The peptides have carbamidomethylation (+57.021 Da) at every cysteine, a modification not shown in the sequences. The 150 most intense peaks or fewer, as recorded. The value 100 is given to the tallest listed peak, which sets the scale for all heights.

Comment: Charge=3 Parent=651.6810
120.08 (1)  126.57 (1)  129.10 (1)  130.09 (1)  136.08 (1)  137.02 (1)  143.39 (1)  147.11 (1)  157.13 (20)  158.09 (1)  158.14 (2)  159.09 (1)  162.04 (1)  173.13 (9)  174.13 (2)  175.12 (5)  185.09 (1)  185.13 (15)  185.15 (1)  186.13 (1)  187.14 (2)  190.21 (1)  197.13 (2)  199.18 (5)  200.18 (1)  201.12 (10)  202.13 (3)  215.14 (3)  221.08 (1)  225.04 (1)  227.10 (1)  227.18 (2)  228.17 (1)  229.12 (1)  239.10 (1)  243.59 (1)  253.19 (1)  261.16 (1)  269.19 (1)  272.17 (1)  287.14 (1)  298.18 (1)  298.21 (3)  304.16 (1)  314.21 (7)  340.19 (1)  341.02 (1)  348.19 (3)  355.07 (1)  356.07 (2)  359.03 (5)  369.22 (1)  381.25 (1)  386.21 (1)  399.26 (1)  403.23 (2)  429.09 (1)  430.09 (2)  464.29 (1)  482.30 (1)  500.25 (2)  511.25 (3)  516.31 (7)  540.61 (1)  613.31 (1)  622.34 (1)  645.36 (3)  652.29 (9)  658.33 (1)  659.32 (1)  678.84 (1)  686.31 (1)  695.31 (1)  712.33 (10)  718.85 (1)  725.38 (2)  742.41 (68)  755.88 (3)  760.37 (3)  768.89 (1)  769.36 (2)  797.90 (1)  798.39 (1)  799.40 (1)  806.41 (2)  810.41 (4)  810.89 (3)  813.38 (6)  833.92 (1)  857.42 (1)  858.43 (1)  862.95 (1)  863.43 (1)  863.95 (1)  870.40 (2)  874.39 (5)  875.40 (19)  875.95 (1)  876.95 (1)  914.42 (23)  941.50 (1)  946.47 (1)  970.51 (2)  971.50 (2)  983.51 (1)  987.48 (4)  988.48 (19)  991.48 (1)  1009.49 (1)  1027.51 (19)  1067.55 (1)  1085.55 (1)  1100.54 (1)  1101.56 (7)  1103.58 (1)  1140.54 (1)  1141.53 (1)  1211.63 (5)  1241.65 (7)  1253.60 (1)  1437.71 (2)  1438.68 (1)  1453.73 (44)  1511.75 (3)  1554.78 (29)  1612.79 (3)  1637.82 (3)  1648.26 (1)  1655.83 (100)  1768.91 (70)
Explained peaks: {"175.12": "y1+ +R", "304.16": "y2+ +E", "403.23": "y3+ +V", "516.31": "y4+ +L", "645.36": "y5+ +E", "742.41": "y6+ +P", "970.51": "y8+ +LD", "1085.55": "y9+ +D", "1241.65": "y10+ +R", "678.84": "y11++ +D", "1453.73": "y12+ +P", "1554.78": "y13+ +T", "1655.83": "y14+ +T", "1768.91": "y15+ +I", "941.50": "y16++ +L", "185.13": "b2+ +AL", "298.21": "b3+ +I", "399.26": "b4+ +T", "1211.63": "b11+", "158.09": "y1-NH3+", "287.14": "y2-NH3+", "386.21": "y3-NH3+", "725.38": "y6-NH3+", "718.85": "y12-NH3++", "768.89": "y13-H2O++", "1637.82": "y14-H2O+", "875.95": "y15-H2O++", "381.25": "b4-H2O+", "482.30": "b5-H2O+", "157.13": "a2+", "187.14": "internal-IT-CO", "197.13": "internal-IT-H2O", "199.18": "internal-LI-CO", "201.12": "internal-DL-CO", "215.14": "internal-IT", "227.10": "internal-PE", "227.18": "internal-LI", "229.12": "internal-DL", "340.19": "internal-PEL", "500.25": "internal-DRDL", "712.33": "internal-PDRDLD", "158.14": "a2+ iso1", "186.13": "b2+ iso1", "200.18": "internal-LI-CO iso1", "202.13": "internal-DL-CO iso1"}
Sequences that fit:
1. ALITTPDRDLDPELVER - 0.99
Elemental formula: C84H141N23O30 | Monoisotopic mass: 1952.0215 Da | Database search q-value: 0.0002 | Organism: Trichoplusia ni | Residues the ladder does not order: L10-D11

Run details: The study covers Spodoptera frugiperda and Trichoplusia ni. Experimental condition: strain: High Five; material: cells; extract: tryptic peptides, high pH reversed-phase prefractionated; method: MaxQuant Andromeda peak list, HCD FTMS. Digested with trypsin. Peaks come from MaxQuant's processed lists, in which most multiply charged fragments are given as 1+.